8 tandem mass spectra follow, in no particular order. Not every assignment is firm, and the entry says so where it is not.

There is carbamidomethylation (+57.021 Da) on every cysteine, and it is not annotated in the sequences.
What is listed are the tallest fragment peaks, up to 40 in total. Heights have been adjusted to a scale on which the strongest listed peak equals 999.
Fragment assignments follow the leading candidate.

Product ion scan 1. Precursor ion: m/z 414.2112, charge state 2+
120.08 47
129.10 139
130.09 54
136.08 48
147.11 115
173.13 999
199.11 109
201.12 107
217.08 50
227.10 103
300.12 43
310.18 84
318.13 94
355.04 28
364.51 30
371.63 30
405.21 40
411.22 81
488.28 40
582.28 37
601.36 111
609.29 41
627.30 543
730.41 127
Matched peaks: 147.11 y1 +K, 310.18 y2 +Y, 411.22 y3 +T, 627.30 y5 +SE, 201.12 b2 +SL, 129.10 y1-H2O, 130.09 y1-NH3, 609.29 y5-H2O, 173.13 a2, 405.21 parent-H2O^2, 217.08 internal-SE, 300.12 internal-SET-H2O, 318.13 internal-SET, 136.08 Imm-Y
Candidate: SLSETYK (0.65)
Observed mass: 826.408 Da

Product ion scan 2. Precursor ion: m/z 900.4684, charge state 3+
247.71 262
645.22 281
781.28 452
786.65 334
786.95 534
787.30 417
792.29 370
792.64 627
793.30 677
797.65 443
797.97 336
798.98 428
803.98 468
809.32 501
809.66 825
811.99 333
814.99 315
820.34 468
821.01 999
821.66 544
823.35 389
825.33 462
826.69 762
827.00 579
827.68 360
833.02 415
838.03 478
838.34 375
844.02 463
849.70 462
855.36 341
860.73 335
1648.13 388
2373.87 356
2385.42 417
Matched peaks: nothing assigned
Candidate: no confident match
Observed mass: 2698.383 Da

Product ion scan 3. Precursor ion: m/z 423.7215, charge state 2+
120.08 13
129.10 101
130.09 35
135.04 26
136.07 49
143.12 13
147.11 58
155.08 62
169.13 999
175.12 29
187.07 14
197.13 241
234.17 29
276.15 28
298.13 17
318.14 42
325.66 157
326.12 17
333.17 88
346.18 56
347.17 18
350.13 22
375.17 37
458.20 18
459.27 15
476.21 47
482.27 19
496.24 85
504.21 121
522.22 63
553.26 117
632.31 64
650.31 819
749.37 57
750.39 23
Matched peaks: nothing assigned
Candidate: not identified
Observed mass: 845.428 Da

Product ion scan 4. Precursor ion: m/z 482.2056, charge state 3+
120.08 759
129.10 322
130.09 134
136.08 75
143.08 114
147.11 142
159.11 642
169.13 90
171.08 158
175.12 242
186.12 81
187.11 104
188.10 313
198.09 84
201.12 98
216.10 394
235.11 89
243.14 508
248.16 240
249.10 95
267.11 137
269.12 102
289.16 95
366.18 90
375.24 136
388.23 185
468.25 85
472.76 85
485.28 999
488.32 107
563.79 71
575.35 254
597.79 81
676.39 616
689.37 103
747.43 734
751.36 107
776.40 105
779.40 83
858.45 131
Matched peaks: nothing assigned
Candidate: no peptide assigned
Observed mass: 1443.595 Da

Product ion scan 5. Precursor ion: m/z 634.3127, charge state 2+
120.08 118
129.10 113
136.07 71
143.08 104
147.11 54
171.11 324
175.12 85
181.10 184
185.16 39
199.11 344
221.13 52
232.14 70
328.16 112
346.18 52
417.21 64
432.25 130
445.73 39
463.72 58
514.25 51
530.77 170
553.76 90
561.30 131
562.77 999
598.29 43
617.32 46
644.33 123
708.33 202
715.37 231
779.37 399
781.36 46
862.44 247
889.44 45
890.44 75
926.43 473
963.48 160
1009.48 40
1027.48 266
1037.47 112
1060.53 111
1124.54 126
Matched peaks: nothing assigned
Candidate: none found
Observed mass: 1266.611 Da

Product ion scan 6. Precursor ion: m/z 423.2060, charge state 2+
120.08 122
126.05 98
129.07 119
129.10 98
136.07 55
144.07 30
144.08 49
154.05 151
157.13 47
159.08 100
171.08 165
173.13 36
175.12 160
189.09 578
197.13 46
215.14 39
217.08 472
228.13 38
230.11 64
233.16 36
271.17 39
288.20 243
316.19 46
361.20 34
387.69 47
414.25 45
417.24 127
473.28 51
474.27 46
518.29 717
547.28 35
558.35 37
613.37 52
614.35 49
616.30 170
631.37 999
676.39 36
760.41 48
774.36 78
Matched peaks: nothing assigned
Candidate: no peptide assigned
Observed mass: 844.397 Da

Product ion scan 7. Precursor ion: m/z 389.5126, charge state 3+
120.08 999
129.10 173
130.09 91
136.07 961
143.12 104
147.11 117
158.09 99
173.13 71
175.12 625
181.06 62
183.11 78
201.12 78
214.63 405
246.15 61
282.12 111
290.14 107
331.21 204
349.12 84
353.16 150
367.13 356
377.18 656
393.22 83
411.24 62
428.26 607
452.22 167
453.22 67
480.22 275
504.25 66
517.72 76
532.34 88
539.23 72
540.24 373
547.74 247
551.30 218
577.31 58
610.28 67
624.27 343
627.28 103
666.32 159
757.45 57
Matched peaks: 175.12 y1 +R, 290.14 y2 +D, 377.18 y3 +S, 540.24 y4 +Y, 367.13 b3 +DNH, 480.22 b4 +I, 627.28 b5 +F, 158.09 y1-NH3, 349.12 b3-H2O, 452.22 a4, 120.08 Imm-F, 136.07 Imm-Y
Candidate: DNHIFYSDR (0.98)
Explained intensity: 55%; Bonds covered: 6 of 8; Organism: Caenorhabditis elegans; Observed mass: 1165.516 Da

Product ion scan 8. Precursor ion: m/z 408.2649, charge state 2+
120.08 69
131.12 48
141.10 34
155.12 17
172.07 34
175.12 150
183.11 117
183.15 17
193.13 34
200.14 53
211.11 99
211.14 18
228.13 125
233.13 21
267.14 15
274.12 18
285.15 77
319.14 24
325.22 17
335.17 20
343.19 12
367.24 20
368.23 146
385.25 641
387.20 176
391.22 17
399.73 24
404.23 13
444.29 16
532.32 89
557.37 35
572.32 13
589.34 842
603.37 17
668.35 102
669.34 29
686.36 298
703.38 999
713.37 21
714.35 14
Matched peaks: nothing assigned
Candidate: unknown
Observed mass: 814.515 Da

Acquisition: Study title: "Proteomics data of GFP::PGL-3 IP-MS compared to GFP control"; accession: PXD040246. The sample analysed here came from Caenorhabditis elegans. Embryo extracts incubated with GFP-Trap beads, washed, boiled in SDS buffer, SDS-PAGE and in-gel digestion; nanoLC (C18, 73-min gradient) on Orbitrap Exploris 480 with FAIMS Pro (CV -45/-65), DDA, label-free quantification. Recorded for this sample: material: embryos; treatment: heat stress (26 °C); extract: GFP-Trap immunoprecipitation. Protein digestion was performed with trypsin. Instrument: Orbitrap Exploris 480, HCD.